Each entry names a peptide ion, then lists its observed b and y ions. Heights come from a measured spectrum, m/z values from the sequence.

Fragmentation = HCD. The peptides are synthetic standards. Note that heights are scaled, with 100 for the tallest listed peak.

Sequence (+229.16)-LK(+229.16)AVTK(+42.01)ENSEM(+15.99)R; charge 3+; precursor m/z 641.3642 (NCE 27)
175.119	21	y1
322.154	55	y2
343.254	8	b1
350.760	17	b2++
386.278	29	b3++
435.812	100	b4++
486.336	21	b5++
526.737	4	y8++
538.229	5	y4
571.389	27	b6++
635.910	47	b7++
652.272	12	y5
692.932	18	b8++
736.448	15	b9++
781.315	6	y6
790.419	4	y11++
800.969	57	b10++
870.618	3	b4
874.487	9	b11++
951.420	4	y7
1052.468	11	y8
1151.536	2	y9

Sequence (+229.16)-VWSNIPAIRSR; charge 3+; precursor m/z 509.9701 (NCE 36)
175.119	11	y1
262.151	4	y2
329.239	18	b1
350.217	49	y6++
406.759	4	y7++
507.296	7	y9++
515.318	16	b2
531.336	2	y4
600.336	27	y10++
602.350	38	b3
633.880	2	b9++
677.396	7	b10++
699.426	62	y6
716.393	100	b4
829.477	16	b5
997.567	2	b7
1013.585	2	y9

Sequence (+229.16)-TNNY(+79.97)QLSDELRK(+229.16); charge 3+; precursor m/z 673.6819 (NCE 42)
266.692	7	y2++
323.234	71	y3++
331.218	30	b1
376.276	100	y1
387.755	99	y4++
445.261	45	b2
488.785	22	y6++
532.377	3	y2
545.327	12	y7++
559.304	78	b3
609.356	6	y8++
645.461	10	y3
730.871	5	y9++
774.503	15	y4
787.893	7	y10++
802.333	25	b4
844.914	9	y11++
889.530	5	y5
930.392	22	b5
976.562	14	y6
1043.476	4	b6
1089.646	8	y7
1217.705	4	y8
1245.535	10	b8
1374.578	3	b9

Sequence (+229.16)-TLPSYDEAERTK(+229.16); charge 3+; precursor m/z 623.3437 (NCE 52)
317.216	6	y3++
331.218	100	b1
376.276	29	y1
381.737	1	y4++
417.256	4	y5++
444.302	59	b2
477.323	29	y2
481.777	6	y6++
541.355	2	b3
628.387	17	b4
633.424	2	y3
712.865	1	y10++
791.450	2	b5
833.504	2	y5
906.477	6	b6
962.547	3	y6
1327.669	2	y9
1424.722	1	y10

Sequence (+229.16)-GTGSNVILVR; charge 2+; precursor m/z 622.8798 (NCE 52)
175.119	46	y1
274.187	6	y2
287.192	9	b1
387.271	4	y3
388.239	7	b2
445.261	14	b3
500.355	3	y4
532.293	28	b4
599.424	1	y5
646.336	100	b5
745.404	16	b6
858.488	2	b7

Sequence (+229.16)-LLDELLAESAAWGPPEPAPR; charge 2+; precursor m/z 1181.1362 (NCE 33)
175.119	3	y1
272.172	13	y2
343.254	56	b1
440.262	71	y4
456.338	31	b2
569.304	1	y5
571.365	100	b3
666.357	5	y6
700.408	55	b4
763.410	34	y7
813.492	58	b5
820.431	44	y8
926.576	49	b6
997.613	29	b7
1006.510	22	y9
1077.548	15	y10
1126.656	28	b8
1148.585	12	y11
1213.688	14	b9
1235.617	30	y12
1284.725	9	b10
1355.762	23	b11
1364.659	20	y13
1435.696	33	y14
1541.841	7	b12
1548.781	18	y15
1598.863	10	b13
1661.865	8	y16
1790.907	11	y17
1905.934	4	y18
1922.011	2	b16

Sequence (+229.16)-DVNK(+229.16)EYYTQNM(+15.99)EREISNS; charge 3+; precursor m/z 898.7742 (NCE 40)
106.050	2	y1
220.093	7	y2
307.125	4	y3
345.197	100	b1
420.209	1	y4
458.287	20	b4++
522.808	68	b5++
558.308	20	b3
604.340	45	b6++
685.871	34	b7++
705.353	16	y6
736.395	17	b8++
800.425	19	b9++
834.395	10	y7
857.446	13	b10++
915.566	3	b4
1044.609	5	b5
1238.115	9	b16++

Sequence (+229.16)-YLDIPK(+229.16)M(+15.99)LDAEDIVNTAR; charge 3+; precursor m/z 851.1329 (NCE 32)
175.119	25	y1
393.234	12	b1
506.318	12	b2
594.873	12	b6++
621.345	100	b3
673.399	38	y6
734.429	25	b4
782.446	50	b9++
909.485	25	y14++
940.000	38	b12++
966.027	25	y15++
988.506	38	y9

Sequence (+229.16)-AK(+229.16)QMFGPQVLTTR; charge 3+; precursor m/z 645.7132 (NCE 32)
175.119	50	y1
393.766	50	b3++
459.286	100	b4++
532.820	100	b5++
561.331	75	b6++
673.886	100	b8++
723.421	100	b9++
779.963	75	b10++
814.478	50	y7
817.966	25	y12++
830.486	25	b11++
871.500	75	y8
1018.568	50	y9

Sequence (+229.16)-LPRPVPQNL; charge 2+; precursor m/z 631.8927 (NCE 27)
246.145	13	y2
343.254	100	b1
374.203	2	y3
396.768	13	b5++
445.295	6	b6++
471.256	56	y4
509.324	23	b7++
566.345	58	b8++
596.408	10	b3
667.377	7	y6
792.529	20	b5
920.531	52	y8
1017.641	5	b7

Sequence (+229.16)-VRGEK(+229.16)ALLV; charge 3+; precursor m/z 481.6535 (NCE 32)
118.086	44	y1
231.170	74	y2
243.174	32	b2++
271.684	9	b3++
329.239	9	b1
336.206	32	b4++
514.834	21	b5++
550.353	35	b6++
557.861	15	y8++
606.895	100	b7++
663.437	53	b8++
772.549	9	y5
958.613	9	y7